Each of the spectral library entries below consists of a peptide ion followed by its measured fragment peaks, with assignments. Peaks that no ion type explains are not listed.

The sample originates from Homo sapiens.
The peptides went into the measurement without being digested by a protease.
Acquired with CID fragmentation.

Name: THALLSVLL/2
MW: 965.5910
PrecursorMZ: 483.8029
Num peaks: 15
245.186 18 y2
344.254 3 y3
352.707 2 b7-H2O^2
361.713 7 b7^2
409.250 14 b8-H2O^2
418.255 100 b8^2
423.234 1 b4
431.286 7 y4
536.319 11 b5
544.372 1 y5
623.350 5 b6
704.409 19 b7-H2O
722.420 57 b7
817.495 3 b8-H2O
835.504 43 b8
Probability correct: 0.99

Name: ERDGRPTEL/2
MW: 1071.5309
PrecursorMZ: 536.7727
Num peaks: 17
243.134 7 y2-H2O
269.124 7 b2-NH3
286.151 14 b2
383.167 15 b3-H2O
401.178 43 b3
406.704 7 b7^2
459.244 17 y4
462.220 15 b8-H2O^2
462.714 10 b8-NH3^2
471.225 100 b8^2
472.251 100 y8^2
596.288 5 b5-H2O
597.272 9 b5-NH3
614.300 8 b5
672.367 67 y6
769.382 9 y7-H2O
787.394 25 y7
Probability correct: 0.99

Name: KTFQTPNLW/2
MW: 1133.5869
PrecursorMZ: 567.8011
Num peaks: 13
205.097 27 y1
318.181 2 y2
456.749 8 b8-H2O^2
465.755 9 b8^2
488.249 2 b4-NH3
505.278 17 b4
512.250 7 y4-NH3
529.276 33 y4
606.323 38 b5
630.323 23 y5
817.422 8 b7
912.495 14 b8-H2O
930.502 100 b8
Probability correct: 0.99

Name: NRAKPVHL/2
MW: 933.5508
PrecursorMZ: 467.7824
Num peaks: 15
251.150 6 y2-H2O
254.125 3 b2-NH3
269.161 14 y2
271.151 4 b2
334.187 1 int PVH
393.230 11 b7-H2O^2
393.722 12 b7-NH3^2
402.235 100 b7^2
447.271 2 y4-H2O
453.254 1 b4-NH3
470.283 2 b4
638.409 3 a6
649.379 2 b6-NH3
664.415 2 y6
666.405 22 b6
Probability correct: 0.99

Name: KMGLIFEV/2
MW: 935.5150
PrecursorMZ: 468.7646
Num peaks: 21
199.180 2 int LI-CO
227.175 2 int LI
229.118 20 y2-H2O
247.129 8 y2
249.123 2 int FE-CO
260.142 4 b2
277.118 16 int FE
345.703 2 b6^2
376.187 5 y3-H2O
390.201 3 int IFE
394.197 46 y3
410.225 20 b7^2
415.238 3 int MGLI
430.248 31 b4
489.272 4 y4-H2O
507.281 18 y4
543.332 76 b5
677.387 7 y6
690.401 36 b6
790.420 6 y7-H2O
819.443 100 b7
Probability correct: 0.99

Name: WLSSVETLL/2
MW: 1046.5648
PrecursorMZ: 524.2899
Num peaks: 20
187.144 4 int TL-CO
215.139 9 int TL
245.186 7 y2
300.171 3 b2
344.181 3 int ETL
346.233 32 y3
457.265 4 y4-H2O
474.235 3 b4
475.276 59 y4
555.290 9 b5-H2O
573.303 52 b5
661.375 3 y6
684.336 5 b6-H2O
702.346 62 b6
730.398 5 y7-H2O
748.406 3 y7
785.385 5 b7-H2O
803.393 16 b7
898.467 16 b8-H2O
916.477 100 b8
Probability correct: 0.99